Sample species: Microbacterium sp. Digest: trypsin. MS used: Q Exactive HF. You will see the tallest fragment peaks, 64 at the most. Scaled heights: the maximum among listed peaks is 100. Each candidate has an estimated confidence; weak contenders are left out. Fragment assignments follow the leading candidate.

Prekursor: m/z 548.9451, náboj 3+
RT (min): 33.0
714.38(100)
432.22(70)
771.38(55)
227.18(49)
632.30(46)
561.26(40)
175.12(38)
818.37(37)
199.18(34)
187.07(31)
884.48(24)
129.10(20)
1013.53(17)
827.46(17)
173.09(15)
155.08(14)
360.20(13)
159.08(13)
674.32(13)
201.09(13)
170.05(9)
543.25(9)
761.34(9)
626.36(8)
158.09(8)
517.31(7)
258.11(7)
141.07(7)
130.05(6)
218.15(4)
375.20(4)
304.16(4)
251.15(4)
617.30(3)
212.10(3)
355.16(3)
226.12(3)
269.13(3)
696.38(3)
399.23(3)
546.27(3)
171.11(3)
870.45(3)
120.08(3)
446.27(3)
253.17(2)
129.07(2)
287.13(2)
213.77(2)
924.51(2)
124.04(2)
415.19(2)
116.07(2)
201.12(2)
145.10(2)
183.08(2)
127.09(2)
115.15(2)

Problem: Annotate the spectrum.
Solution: y1 +R 175.12; y2 +E 304.16; y3 +A 375.20; y4 +G 432.22; y5 +E 561.26; y6 +A 632.30; y7 +E 761.34; y8 +G 818.37; b3 +IRE 399.23; b6 +LSD 714.38; b7 +I 827.46; b8 +G 884.48; b9 +E 1013.53; y1-NH3 158.09; y2-NH3 287.13; y4-NH3 415.19; y5-H2O 543.25; b2-NH3 253.17; b2-NH3++ 127.09; b6-H2O 696.38; internal GA 129.07; internal GE-CO 159.08; internal IG 171.11; internal EA-CO 173.09; internal EA-H2O 183.08; internal GE 187.07; internal EA 201.09; internal LS 201.12; internal GEA 258.11

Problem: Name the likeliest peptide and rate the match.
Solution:
#1 IRELSDIGEAEGAER (almost certain, 99%)
Likely interfering peptide: LIVPGAADQGR [z=2] - b2 227.18; y3 360.20; y6 617.30; y7 674.32; y8 771.38; y9 870.45